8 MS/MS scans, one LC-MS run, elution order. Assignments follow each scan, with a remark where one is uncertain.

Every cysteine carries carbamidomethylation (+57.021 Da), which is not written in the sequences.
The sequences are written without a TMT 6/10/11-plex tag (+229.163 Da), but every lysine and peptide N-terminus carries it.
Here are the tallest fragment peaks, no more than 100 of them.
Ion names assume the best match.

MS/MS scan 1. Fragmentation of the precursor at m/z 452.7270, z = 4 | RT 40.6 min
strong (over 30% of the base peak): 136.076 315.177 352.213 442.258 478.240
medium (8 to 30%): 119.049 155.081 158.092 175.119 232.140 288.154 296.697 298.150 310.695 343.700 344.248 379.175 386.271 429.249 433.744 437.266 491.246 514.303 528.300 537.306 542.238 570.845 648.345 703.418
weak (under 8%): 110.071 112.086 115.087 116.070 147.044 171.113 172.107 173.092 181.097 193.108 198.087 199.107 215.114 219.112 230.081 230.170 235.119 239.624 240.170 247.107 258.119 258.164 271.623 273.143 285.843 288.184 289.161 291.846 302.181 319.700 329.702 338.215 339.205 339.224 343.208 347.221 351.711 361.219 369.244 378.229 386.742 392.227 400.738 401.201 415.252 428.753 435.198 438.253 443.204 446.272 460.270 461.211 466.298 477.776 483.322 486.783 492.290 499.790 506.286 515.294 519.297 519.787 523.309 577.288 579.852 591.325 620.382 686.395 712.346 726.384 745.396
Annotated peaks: [(175.119, "y(1)"), (232.140, "y(2)"), (379.175, "y(3)"), (542.238, "y(4)"), (271.623, "y(4)++"), (712.346, "y(6)"), (386.271, "b(1)"), (483.322, "b(2)"), (620.382, "b(3)"), (310.695, "b(3)++"), (401.201, "b(4)++"), (577.288, "b(8)++"), (158.092, "y(1)-NH3"), (215.114, "y(2)-NH3"), (315.177, "y(3)-CH4SO"), (478.240, "y(4)-CH4SO"), (239.624, "y(4)-CH4SO++"), (591.325, "y(5)-CH4SO"), (648.345, "y(6)-CH4SO"), (745.396, "y(7)-CH4SO"), (466.298, "b(2)-NH3"), (302.181, "b(3)-NH3++"), (703.418, "b(4)-H3PO4"), (352.213, "b(4)-H3PO4++"), (400.738, "b(5)-H3PO4++"), (491.246, "b(6)-H2O++"), (499.790, "b(7)-H3PO4++"), (528.300, "b(8)-H3PO4++"), (155.081, "int(PG)"), (171.113, "int(GI)"), (181.097, "int(PT-H2O)"), (199.107, "int(PT)"), (235.119, "int(PH)"), (110.071, "imm H"), (112.086, "imm R-NH3"), (136.076, "imm Y"), (230.170, "whole tag")]
Assignment: RPHT[Phospho]PTPGIYM[Oxidation]GR
Reliability: near certain
Molecular formula: C73[13C]4H124N22[15N]O23PS; Monoisotopic mass: 1806.8803 Da; Backbone bonds with an ion: 10 of 12

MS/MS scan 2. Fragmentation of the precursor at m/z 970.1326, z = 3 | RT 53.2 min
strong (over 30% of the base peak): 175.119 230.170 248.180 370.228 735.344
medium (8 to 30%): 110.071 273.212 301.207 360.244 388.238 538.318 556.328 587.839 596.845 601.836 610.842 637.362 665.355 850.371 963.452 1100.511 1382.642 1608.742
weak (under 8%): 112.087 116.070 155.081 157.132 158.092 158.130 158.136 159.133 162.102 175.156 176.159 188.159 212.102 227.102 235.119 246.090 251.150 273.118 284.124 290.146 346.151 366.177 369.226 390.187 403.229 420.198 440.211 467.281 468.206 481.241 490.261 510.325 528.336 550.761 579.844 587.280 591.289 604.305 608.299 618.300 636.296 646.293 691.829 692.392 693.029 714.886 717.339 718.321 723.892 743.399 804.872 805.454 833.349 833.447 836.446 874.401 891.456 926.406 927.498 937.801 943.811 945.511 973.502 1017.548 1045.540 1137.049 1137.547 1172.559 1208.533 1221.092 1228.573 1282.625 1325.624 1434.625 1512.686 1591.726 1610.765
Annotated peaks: [(175.119, "y(1)"), (388.238, "y(3)"), (1325.624, "y(14)"), (1382.642, "y(15)"), (691.829, "y(15)++"), (1610.765, "y(19)"), (735.344, "b(16)++"), (158.092, "y(1)-NH3"), (370.228, "y(3)-H2O"), (556.328, "b(3)-H2O"), (1208.533, "b(28)-H2O++"), (110.071, "imm H"), (112.087, "imm R-NH3"), (230.170, "whole tag")]
Assignment: TSRHSSGGGGGGAGGGGGSMGGGGSGFISGRR
Reliability: toss-up

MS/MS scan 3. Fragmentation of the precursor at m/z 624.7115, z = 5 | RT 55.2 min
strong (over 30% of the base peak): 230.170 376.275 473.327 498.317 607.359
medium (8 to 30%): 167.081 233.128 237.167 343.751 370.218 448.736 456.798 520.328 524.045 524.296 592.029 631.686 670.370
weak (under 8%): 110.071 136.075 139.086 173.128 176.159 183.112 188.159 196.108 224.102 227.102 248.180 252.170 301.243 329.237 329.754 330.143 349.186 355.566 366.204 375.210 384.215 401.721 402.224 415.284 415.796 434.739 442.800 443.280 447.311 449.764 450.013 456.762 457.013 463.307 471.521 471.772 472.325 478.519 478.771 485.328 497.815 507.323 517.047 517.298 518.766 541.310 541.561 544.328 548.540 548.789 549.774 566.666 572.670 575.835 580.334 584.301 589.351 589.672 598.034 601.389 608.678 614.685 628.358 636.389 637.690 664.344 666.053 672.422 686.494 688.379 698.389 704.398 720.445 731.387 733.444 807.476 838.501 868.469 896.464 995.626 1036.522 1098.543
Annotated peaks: [(376.275, "y(1)"), (473.327, "y(2)"), (237.167, "y(2)++"), (636.389, "y(3)"), (733.444, "y(4)"), (329.237, "b(1)"), (686.494, "b(2)"), (343.751, "b(2)++"), (456.798, "b(4)++"), (995.626, "b(5)-H3PO4"), (498.317, "b(5)-H3PO4++"), (301.243, "a(1)"), (110.071, "imm H"), (136.075, "imm Y"), (230.170, "whole tag")]
Assignment: VKPET[Phospho]PPRQS[Phospho]HSGSIS[Phospho]PYPK
Reliability: long shot
Not ruled out: VKPET[Phospho]PPRQSHS[Phospho]GSIS[Phospho]PYPK, long shot; VKPET[Phospho]PPRQSHSGS[Phospho]IS[Phospho]PYPK, long shot; VKPET[Phospho]PPRQS[Phospho]HS[Phospho]GSISPYPK, long shot

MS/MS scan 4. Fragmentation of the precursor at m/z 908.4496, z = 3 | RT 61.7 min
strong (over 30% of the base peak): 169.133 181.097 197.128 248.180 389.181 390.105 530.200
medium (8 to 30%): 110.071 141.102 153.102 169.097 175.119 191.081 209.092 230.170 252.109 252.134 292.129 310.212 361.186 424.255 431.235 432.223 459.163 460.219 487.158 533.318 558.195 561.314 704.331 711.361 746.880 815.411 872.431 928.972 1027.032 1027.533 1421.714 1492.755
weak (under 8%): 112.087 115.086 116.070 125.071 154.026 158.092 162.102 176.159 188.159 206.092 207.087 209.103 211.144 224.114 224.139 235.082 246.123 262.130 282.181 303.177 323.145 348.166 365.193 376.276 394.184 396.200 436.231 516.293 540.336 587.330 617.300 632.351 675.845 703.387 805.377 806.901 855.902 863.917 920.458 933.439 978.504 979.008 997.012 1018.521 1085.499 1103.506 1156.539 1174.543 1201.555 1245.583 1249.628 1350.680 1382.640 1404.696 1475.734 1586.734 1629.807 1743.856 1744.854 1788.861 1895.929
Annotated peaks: [(175.119, "y(1)"), (303.177, "y(2)"), (1743.856, "b(12)"), (872.431, "b(12)++"), (158.092, "y(1)-NH3"), (863.917, "b(12)-NH3++"), (112.087, "imm R-NH3"), (230.170, "whole tag"), (1744.854, "b(12) isotope")]
Assignment: S[Phospho]GSESSVDQKTVART[Phospho]PLGQR selected as M+2
Reliability: long shot
Not ruled out: SGS[Phospho]ESSVDQKTVART[Phospho]PLGQR selected as M+2, long shot

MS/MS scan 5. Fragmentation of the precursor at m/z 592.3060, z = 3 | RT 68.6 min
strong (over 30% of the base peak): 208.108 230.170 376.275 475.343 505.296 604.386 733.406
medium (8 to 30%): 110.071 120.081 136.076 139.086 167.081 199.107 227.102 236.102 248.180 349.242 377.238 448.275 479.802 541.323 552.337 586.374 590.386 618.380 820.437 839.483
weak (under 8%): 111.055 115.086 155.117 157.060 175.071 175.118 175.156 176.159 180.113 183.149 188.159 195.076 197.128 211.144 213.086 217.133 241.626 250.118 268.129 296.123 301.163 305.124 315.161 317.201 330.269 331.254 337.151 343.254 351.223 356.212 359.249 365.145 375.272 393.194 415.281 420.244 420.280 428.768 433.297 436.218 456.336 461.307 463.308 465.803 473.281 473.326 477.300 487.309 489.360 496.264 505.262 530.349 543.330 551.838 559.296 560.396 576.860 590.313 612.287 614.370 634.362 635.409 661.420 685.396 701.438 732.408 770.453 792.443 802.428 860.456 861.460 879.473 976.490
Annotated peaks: [(376.275, "y(1)"), (475.343, "y(2)"), (604.386, "y(3)"), (701.438, "y(4)"), (351.223, "y(4)++"), (377.238, "b(1)"), (448.275, "b(2)"), (505.296, "b(3)"), (618.380, "b(4)"), (733.406, "b(5)"), (820.437, "b(6)"), (359.249, "y(1)-NH3"), (586.374, "y(3)-H2O"), (770.453, "y(5)-H3PO4"), (802.428, "b(6)-H2O"), (976.490, "b(8)-H3PO4"), (349.242, "a(1)"), (420.280, "a(2)"), (477.300, "a(3)"), (590.386, "a(4)"), (792.443, "a(6)"), (157.060, "int(SS-H2O)"), (175.071, "int(SS)"), (199.107, "int(PE-CO)"), (227.102, "int(PE)"), (120.081, "imm F"), (230.170, "whole tag")]
Assignment: FAGIDSSS[Phospho]PEVK
Reliability: likely
Not ruled out: FAGIDSS[Phospho]SPEVK, long shot

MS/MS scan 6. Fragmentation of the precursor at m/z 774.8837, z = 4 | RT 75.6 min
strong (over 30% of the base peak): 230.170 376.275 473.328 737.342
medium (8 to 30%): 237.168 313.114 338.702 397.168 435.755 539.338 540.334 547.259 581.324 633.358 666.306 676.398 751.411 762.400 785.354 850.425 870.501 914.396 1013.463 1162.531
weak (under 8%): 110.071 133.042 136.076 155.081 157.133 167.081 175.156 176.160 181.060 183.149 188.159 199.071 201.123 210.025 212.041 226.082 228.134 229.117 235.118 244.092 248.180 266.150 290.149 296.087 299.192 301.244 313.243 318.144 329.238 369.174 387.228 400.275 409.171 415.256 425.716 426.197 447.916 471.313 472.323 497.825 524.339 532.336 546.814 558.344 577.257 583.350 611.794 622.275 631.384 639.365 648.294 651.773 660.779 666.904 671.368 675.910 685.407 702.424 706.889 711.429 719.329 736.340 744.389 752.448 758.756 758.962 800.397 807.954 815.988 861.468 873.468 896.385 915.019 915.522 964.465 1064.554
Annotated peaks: [(376.275, "y(1)"), (473.328, "y(2)"), (237.168, "y(2)++"), (633.358, "y(3)"), (762.400, "y(4)"), (861.468, "y(5)"), (329.238, "b(1)"), (400.275, "b(2)"), (471.313, "b(3)"), (546.814, "b(6)++"), (800.397, "b(11)++"), (744.389, "y(4)-H2O"), (540.334, "b(4)-H3PO4"), (497.825, "b(6)-H3PO4++"), (581.324, "b(7)-H3PO4++"), (751.411, "b(11)-H3PO4++"), (807.954, "b(12)-H3PO4++"), (301.244, "a(1)"), (133.042, "imm C(cam)"), (230.170, "whole tag")]
Assignment: VAAS[Phospho]PKS[Phospho]PTAALNES[Phospho]LVECPK
Reliability: very likely
Molecular formula: C117[13C]12H220N28[15N]3O47P3S; Monoisotopic mass: 3095.5025 Da; Backbone bonds with an ion: 10 of 20

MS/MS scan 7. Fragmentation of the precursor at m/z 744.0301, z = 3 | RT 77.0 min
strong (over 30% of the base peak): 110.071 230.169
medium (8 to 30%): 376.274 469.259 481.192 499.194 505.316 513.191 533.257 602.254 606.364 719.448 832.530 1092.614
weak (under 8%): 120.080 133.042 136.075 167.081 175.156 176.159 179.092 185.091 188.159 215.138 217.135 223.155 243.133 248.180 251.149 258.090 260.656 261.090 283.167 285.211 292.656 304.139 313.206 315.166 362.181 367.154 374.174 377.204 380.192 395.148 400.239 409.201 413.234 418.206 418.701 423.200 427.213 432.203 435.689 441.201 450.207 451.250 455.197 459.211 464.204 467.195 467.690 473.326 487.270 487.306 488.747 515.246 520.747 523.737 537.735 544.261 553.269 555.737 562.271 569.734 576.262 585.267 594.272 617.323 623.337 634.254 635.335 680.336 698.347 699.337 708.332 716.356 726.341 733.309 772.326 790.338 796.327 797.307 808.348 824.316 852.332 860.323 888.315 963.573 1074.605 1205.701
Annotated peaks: [(376.274, "y(1)"), (505.316, "y(2)"), (606.364, "y(3)"), (719.448, "y(4)"), (832.530, "y(5)"), (963.573, "y(6)"), (1092.614, "y(7)"), (1205.701, "y(8)"), (377.204, "b(1)"), (888.315, "b(5)"), (513.191, "b(6)++"), (569.734, "b(7)++"), (634.254, "b(8)++"), (487.306, "y(2)-H2O"), (1074.605, "y(7)-H2O"), (400.239, "b(2)-CH4SO"), (533.257, "b(3)-H3PO4"), (790.338, "b(5)-H3PO4"), (824.316, "b(5)-CH4SO"), (464.204, "b(6)-H3PO4++"), (520.747, "b(7)-H3PO4++"), (585.267, "b(8)-H3PO4++"), (860.323, "a(5)"), (215.138, "int(LT)"), (223.155, "int(HI-CO)"), (243.133, "int(IE)"), (251.149, "int(HI)"), (258.090, "int(PC)"), (261.090, "int(EM)"), (362.181, "int(HIE-H2O)"), (374.174, "int(IEM)"), (380.192, "int(HIE)"), (395.148, "int(PCH)"), (110.071, "imm H"), (133.042, "imm C(cam)"), (230.169, "whole tag")]
Assignment: M[Oxidation]SS[Phospho]PCHIEMILTEK
Reliability: very likely
Not ruled out: M[Oxidation]S[Phospho]SPCHIEMILTEK, long shot
Molecular formula: C86[13C]8H159N20[15N]2O31PS3; Monoisotopic mass: 2229.0650 Da; Backbone bonds with an ion: 10 of 13; Cleavage: one end was not made by the enzyme

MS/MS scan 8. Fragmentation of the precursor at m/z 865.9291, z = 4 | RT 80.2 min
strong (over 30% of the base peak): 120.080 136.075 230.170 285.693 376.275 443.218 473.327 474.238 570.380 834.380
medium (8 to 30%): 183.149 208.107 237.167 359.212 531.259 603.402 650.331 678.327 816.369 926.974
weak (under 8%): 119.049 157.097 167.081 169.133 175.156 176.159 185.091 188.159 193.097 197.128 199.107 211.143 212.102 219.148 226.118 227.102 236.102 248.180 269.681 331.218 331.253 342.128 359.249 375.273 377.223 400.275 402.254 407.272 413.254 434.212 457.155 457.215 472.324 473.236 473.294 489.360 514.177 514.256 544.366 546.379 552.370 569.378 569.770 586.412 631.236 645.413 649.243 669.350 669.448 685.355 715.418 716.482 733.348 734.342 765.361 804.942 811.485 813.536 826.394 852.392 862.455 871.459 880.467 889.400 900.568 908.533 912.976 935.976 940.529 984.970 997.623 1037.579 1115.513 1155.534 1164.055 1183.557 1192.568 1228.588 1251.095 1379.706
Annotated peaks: [(376.275, "y(1)"), (473.327, "y(2)"), (237.167, "y(2)++"), (570.380, "y(3)"), (285.693, "y(3)++"), (669.448, "y(4)"), (359.212, "b(1)"), (474.238, "b(2)"), (531.259, "b(3)"), (678.327, "b(4)"), (984.970, "b(13)++"), (1155.534, "b(16)++"), (359.249, "y(1)-NH3"), (552.370, "y(3)-H2O"), (457.215, "b(2)-NH3"), (834.380, "b(6)-H3PO4"), (871.459, "b(12)-H3PO4++"), (935.976, "b(13)-H3PO4++"), (1164.055, "b(17)-H3PO4++"), (1192.568, "b(18)-H3PO4++"), (331.218, "a(1)"), (650.331, "a(4)"), (157.097, "int(SP-CO)"), (167.081, "int(SP-H2O)"), (169.133, "int(VP-CO)"), (185.091, "int(SP)"), (197.128, "int(VP)"), (199.107, "int(EP-CO)"), (226.118, "int(PQ)"), (227.102, "int(EP)"), (342.128, "int(DEP)"), (457.155, "int(PEDD)"), (473.294, "int(KD)"), (514.177, "int(PEDDG)"), (715.418, "int(IKDE)"), (811.485, "int(PQIKD)"), (908.533, "int(PPQIKD)"), (940.529, "int(PQIKDE)"), (120.080, "imm F"), (136.075, "imm Y"), (230.170, "whole tag")]
Assignment: EN[Deamidated]GFS[Phospho]SPPQIKDEPEDDGYFVPPK
Reliability: very likely
Molecular formula: C145[13C]12H234N30[15N]3O52P; Monoisotopic mass: 3459.6732 Da; Backbone bonds with an ion: 10 of 23

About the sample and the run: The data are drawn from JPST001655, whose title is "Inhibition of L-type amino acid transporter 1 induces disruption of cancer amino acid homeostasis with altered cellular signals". The sample was prepared from Homo sapiens. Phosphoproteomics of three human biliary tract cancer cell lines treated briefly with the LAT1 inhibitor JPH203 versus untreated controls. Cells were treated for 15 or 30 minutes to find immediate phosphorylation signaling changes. Conditions of this sample: material: biliary tract cancer cells; strain: KKU-213; time: 30 min; extract: Fe(III)-IMAC phosphopeptide enrichment. Digestion protease: trypsin. Instrument used: Q Exactive.